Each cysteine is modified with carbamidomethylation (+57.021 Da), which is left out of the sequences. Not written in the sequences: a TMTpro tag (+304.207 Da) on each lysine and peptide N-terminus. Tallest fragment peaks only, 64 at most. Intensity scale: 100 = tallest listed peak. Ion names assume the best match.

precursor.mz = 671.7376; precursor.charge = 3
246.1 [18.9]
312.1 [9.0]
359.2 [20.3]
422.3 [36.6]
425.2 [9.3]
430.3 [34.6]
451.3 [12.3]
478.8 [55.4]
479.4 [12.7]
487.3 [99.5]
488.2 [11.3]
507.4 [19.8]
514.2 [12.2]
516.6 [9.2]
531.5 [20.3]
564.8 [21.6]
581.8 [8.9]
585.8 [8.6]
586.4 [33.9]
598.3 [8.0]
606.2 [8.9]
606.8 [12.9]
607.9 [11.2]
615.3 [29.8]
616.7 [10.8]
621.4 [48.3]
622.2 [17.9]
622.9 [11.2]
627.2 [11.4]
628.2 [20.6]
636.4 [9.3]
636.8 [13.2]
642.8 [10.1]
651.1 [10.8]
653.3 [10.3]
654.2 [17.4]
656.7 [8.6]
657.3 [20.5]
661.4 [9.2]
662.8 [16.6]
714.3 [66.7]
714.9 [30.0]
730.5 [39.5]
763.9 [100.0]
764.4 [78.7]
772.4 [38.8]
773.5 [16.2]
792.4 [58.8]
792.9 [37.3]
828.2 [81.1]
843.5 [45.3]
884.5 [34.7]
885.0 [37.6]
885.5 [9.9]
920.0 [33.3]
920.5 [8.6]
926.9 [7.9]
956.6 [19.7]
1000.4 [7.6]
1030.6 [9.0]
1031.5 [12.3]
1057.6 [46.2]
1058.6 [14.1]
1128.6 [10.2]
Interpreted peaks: y2 246.1; y3 359.2; y4 430.3; y5 487.3; y6 586.4; y7 657.3; y8 772.4; y10 1000.4; y11 1057.6; y12^2 585.8; b5 730.5; b6 843.5; b7 956.6; b9 1128.6; b9^2 564.8; b10^2 621.4; b12^2 714.3; b13^2 763.9; b14^2 792.4; b15^2 828.2; b16^2 884.5; b17^2 920.0; y5 13C 488.2; y8 13C 773.5; y11 13C 1058.6
Candidate: LVGGVLLGDLDAVGALAR
Estimated probability: 0.99
Modified residues: only the fixed ones | Formula: C84[13C]7H158N22[15N]2O26 | Calculated monoisotopic mass: 2012.1955 Da | Precursor error: -2.2 ppm | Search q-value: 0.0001 | Organism: Streptomyces formicae | Order taken from the database: L1-V5

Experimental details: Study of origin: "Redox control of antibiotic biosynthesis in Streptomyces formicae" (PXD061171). Organism(s): Streptomyces formicae. The sample: material: whole-cell biomass; medium: SFM agar; time: 5 days growth. Protein cleavage by trypsin. Data were collected with CID fragmentation on Orbitrap Eclipse. Fragment m/z values are accurate only to about 0.5.